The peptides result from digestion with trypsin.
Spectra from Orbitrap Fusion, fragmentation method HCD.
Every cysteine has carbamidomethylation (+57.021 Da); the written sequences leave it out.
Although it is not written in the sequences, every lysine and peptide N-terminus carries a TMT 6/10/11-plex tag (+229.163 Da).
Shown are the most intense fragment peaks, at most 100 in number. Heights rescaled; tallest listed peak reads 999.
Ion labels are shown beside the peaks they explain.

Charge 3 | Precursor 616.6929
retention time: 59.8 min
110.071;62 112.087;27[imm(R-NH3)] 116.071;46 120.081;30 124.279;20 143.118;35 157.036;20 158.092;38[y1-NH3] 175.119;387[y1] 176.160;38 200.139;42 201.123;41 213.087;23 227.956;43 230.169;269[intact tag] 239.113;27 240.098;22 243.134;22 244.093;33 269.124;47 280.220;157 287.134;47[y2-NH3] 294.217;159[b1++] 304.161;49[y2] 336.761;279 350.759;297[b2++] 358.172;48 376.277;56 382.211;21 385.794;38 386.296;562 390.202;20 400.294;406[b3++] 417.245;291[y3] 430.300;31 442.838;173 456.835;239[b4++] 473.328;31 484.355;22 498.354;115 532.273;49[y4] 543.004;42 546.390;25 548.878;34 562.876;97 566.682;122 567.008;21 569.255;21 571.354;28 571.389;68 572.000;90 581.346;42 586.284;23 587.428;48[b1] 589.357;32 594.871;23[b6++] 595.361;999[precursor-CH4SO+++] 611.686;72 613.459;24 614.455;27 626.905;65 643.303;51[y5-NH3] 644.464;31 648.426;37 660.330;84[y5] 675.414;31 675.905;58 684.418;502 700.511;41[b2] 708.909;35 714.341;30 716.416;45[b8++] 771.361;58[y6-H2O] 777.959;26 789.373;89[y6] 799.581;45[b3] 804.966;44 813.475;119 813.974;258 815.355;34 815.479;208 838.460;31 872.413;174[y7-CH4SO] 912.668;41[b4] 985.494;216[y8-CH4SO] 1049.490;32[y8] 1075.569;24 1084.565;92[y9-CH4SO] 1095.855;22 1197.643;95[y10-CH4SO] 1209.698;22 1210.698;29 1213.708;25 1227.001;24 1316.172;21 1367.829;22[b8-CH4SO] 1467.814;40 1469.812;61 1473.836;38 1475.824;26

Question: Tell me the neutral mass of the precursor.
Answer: Mass (neutral) 1847.057 Da, computed as (m/z − 1.00728) × 3.

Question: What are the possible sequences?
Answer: KLVLM(+15.99)EQDLER
Est. probability: 99%
Other possibilities: n/a

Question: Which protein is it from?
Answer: MIP08601p (Tm1-RA, C1C3D3), residues 136 to 146 (shared; other genes: 1).

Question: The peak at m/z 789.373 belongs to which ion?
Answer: The ion at m/z 789.373 is y6, corresponding to the last 6 residues (EQDLER), charge 1+.

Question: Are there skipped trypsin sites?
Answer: It contains 1, located after K1.

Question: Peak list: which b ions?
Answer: b1, b2, b3, b4, b6 and b8.